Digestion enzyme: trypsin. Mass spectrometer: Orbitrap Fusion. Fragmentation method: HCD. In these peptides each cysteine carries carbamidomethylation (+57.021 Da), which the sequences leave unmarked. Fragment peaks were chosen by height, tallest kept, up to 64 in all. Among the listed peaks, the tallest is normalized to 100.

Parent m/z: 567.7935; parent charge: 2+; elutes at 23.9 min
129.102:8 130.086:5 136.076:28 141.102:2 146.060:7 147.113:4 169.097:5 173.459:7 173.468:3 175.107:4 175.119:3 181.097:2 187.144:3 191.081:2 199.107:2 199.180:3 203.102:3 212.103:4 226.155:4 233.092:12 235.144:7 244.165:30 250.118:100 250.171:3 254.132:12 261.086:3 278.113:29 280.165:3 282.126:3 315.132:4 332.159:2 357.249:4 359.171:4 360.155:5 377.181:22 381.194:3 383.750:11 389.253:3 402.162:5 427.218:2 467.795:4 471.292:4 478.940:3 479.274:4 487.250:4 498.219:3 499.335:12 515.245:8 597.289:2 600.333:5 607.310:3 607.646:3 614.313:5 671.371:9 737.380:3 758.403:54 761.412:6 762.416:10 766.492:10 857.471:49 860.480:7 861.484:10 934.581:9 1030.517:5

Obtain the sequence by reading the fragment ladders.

The uncharged mass of the precursor at m/z 567.7935 (2+) is 1133.572 Da.

The y ladder begins at 19.018 (water plus a proton) and is read from the C-terminus:
y1 147.113: +128.095 = K
y2 244.165: +97.052 = P
y3 357.249: +113.084 = L/I
y4 471.292: +114.043 = N
y5 600.333: +129.041 = E
y6 671.371: +71.038 = A
y7 758.403: +87.032 = S
y8 857.471: +99.068 = V
End of the y ladder to MH+: 277.11 = tentatively N + Y, order unknown

The b series goes from the N-terminus, and its starting value is a proton (1.007):
b2 278.113: +277.106 = tentatively N + Y, order unknown
b3 377.181: +99.068 = V

Combined: <gap 277.106>VSAENLPK. These steps give only the mass of each gap. Mass does not tell L from I, so L stands for either.

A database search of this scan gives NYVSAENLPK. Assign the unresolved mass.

277.106 Da is NY, whose residues add up to 277.106.
Its calculated mass is 1133.572 Da, and the precursor gives 1133.572.

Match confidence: 99%
Marked peaks: 147.113 (y1) | 244.165 (y2) | 357.249 (y3) | 471.292 (y4) | 600.333 (y5) | 671.371 (y6) | 758.403 (y7) | 857.471 (y8) | 278.113 (b2) | 377.181 (b3) | 129.102 (y1-H2O) | 130.086 (y1-NH3) | 226.155 (y2-H2O) | 261.086 (b2-NH3) | 359.171 (b3-H2O) | 360.155 (b3-NH3) | 250.118 (a2) | 315.132 (internal AEN) | 402.162 (internal SAEN) | 136.076 (imm Y)